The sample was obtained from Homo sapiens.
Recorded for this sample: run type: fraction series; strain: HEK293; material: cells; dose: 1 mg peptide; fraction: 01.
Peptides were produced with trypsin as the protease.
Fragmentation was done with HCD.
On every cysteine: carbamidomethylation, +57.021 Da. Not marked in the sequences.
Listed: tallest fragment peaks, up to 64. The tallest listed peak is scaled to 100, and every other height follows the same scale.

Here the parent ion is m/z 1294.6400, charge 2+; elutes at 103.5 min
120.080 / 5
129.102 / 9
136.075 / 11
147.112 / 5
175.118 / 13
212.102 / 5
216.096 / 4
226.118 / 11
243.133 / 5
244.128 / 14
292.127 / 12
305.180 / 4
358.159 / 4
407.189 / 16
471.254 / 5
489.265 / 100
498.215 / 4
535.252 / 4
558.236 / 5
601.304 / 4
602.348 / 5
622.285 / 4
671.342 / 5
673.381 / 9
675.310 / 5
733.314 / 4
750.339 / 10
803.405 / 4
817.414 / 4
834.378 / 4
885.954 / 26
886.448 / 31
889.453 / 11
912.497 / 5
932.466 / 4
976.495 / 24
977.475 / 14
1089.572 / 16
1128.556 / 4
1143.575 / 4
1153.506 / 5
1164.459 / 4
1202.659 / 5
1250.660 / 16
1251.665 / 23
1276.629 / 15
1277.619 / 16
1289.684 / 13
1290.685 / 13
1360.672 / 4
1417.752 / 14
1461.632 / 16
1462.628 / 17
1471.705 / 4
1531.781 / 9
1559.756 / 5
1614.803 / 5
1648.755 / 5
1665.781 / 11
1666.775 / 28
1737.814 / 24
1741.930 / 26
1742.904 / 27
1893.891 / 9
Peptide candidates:
1) LEDAESSNPNLQSLLSTDALPSASK at M+1 - 85%
Modifications: none; Molecular formula: C108H179N29O44; Calculated monoisotopic mass: 2586.2661 Da; Share of listed intensity explained: 37%; Cleavages seen: 15 of 24; Protein: Histone chaperone ASF1A (ASF1A, Q9Y294); Protein positions: 160-184; Taxon: Homo sapiens; Neutral mass: 2587.265 Da (M+1 peak); Residues the ladder does not order: L1-E2, A4-E5, S6-N8, P9-L11, T17-D18, P21-S22, A23-S24
Peak identities:
| m/z | ion |
|---|---|
| 129.102 | y1-H2O |
| 147.112 | y1 |
| 243.133 | b2 |
| 305.180 | y3 |
| 358.159 | b3 |
| 471.254 | y5-H2O |
| 489.265 | y5 |
| 558.236 | b5 |
| 602.348 | y6 |
| 673.381 | y7 |
| 889.453 | y9 |
| 976.495 | y10 |
| 1089.572 | y11 |
| 1153.506 | b11-NH3 |
| 1202.659 | y12 |
| 1289.684 | y13 |
| 1290.685 | y13 isotope |
| 1417.752 | y14 |
| 1741.930 | y17 |